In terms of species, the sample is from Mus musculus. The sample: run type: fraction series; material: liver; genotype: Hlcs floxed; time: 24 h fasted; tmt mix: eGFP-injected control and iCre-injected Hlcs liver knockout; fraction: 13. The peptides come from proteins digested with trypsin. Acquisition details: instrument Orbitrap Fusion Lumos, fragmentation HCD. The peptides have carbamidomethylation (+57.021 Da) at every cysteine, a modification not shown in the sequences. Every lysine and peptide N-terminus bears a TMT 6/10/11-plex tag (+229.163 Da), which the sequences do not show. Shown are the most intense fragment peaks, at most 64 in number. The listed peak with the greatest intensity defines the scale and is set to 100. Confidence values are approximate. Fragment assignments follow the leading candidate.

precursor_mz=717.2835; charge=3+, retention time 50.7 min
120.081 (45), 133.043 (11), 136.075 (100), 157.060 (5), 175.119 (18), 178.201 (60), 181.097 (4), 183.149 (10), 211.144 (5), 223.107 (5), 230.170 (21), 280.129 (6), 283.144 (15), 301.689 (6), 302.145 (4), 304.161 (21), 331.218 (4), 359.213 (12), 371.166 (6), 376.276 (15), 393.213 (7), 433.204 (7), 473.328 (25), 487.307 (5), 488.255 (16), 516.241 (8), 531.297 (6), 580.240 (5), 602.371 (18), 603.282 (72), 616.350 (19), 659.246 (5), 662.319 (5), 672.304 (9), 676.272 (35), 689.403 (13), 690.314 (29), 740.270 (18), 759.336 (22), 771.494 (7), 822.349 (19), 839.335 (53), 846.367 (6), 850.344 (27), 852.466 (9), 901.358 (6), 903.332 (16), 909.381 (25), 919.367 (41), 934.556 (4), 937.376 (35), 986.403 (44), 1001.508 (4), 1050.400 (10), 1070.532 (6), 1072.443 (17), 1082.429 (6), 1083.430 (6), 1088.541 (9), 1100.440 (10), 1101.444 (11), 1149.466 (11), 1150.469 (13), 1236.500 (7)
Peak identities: 120.081 = Imm-F, 133.043 = Imm-C(cam), 136.075 = Imm-Y, 175.119 = y1, 230.170 = cleaved tag, 304.161 = y2, 331.218 = a1, 359.213 = b1, 433.204 = y3, 488.255 = b2, 516.241 = y4-CH4SO, 580.240 = y4, 603.282 = b3, 662.319 = a4, 672.304 = b4-H2O, 676.272 = y5-CH4SO, 690.314 = b4, 740.270 = y5, 822.349 = a5, 839.335 = y6-CH4SO, 850.344 = b5, 903.332 = y6, 909.381 = a6, 919.367 = b6-H2O, 937.376 = b6, 986.403 = y7-CH4SO, 1050.400 = y7, 1072.443 = a7, 1082.429 = b7-H2O, 1083.430 = b7-H2O+i, 1100.440 = b7, 1101.444 = b7+i, 1149.466 = y8-CH4SO, 1150.469 = y8-CH4SO+i, 1236.500 = y9-CH4SO
Best hit: EEDSCSYFYCM[Oxidation]EER - secure
Modified residues: oxidation on M11
Formula: C86[13C]4H129N20[15N]O34S3
Monoisotopic mass: 2148.8277 Da
Explained intensity: 71%
Cleavages seen: 13 of 13
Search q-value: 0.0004
Taxon: Mus musculus
Order not shown by the fragments: none